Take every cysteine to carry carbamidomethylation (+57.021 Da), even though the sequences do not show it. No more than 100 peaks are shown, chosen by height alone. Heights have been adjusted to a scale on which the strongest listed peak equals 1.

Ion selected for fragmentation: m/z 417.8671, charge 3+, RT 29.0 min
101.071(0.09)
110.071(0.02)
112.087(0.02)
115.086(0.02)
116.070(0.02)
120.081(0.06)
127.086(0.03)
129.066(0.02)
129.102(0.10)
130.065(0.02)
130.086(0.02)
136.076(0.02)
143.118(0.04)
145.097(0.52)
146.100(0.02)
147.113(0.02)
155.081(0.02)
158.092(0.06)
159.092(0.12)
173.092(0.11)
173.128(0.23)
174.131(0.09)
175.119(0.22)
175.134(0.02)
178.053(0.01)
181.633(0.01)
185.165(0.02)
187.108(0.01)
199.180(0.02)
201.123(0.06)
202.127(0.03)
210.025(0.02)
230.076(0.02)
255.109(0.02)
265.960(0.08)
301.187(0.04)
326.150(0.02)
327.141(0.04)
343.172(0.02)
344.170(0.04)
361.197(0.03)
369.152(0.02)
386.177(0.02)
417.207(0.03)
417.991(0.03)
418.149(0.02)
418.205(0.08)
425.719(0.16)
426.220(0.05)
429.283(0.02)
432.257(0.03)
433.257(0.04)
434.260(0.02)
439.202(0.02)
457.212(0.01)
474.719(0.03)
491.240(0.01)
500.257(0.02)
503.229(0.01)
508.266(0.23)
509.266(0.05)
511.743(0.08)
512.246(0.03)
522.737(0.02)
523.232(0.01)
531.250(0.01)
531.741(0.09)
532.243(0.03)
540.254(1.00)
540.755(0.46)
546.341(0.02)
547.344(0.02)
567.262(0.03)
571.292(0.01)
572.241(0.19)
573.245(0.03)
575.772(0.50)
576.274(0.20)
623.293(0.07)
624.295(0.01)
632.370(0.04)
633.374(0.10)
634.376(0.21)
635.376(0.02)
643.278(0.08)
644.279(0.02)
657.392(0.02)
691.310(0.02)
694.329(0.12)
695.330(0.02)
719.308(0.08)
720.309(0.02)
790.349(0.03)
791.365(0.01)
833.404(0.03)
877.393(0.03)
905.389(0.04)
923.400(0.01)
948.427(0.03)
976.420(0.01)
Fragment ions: [(175.119, "y1 +R"), (361.197, "y2 +W"), (508.266, "y3 +F"), (623.293, "y4 +D"), (694.329, "y5 +A"), (425.719, "y6++ +R"), (511.743, "y8++ +GD"), (540.254, "y9++ +G"), (575.772, "y10++ +A"), (173.092, "b2 +TA"), (158.092, "y1-NH3"), (344.170, "y2-NH3"), (491.240, "y3-NH3"), (833.404, "y6-NH3"), (948.427, "y7-NH3"), (474.719, "y7-NH3++"), (503.229, "y8-NH3++"), (531.250, "y9-H2O++"), (531.741, "y9-NH3++"), (567.262, "y10-NH3++"), (155.081, "b2-H2O"), (145.097, "a2"), (101.071, "internal AG-CO"), (129.066, "internal AG"), (230.076, "internal GGD"), (343.172, "internal DRA"), (386.177, "internal GGDR"), (112.087, "imm R-NH3"), (120.081, "imm F"), (159.092, "imm W"), (146.100, "a2 M+1"), (426.220, "y6++ M+1"), (509.266, "y3 M+1"), (512.246, "y8++ M+1"), (532.243, "y9-NH3++ M+1"), (540.755, "y9++ M+1"), (576.274, "y10++ M+1"), (624.295, "y4 M+1"), (695.330, "y5 M+1")]
Likeliest peptide: TAGGDRADFWR
Confidence: 99%
Error: +0.2 ppm | Intensity explained: 66% | Bond coverage: 9 of 10 | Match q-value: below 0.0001 | Protein: Tight junction protein 1 (Tjp1, P39447) | Observed mass: 1250.579 Da | Order not fixed by the main ion series: G4-D5

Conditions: The specimen is from Mus musculus. Conditions of this sample: material: keratinocytes; genotype: Cre-inducible TurboID-MAP3K1 transgenic. Digest: trypsin. Measured on Orbitrap Eclipse (HCD).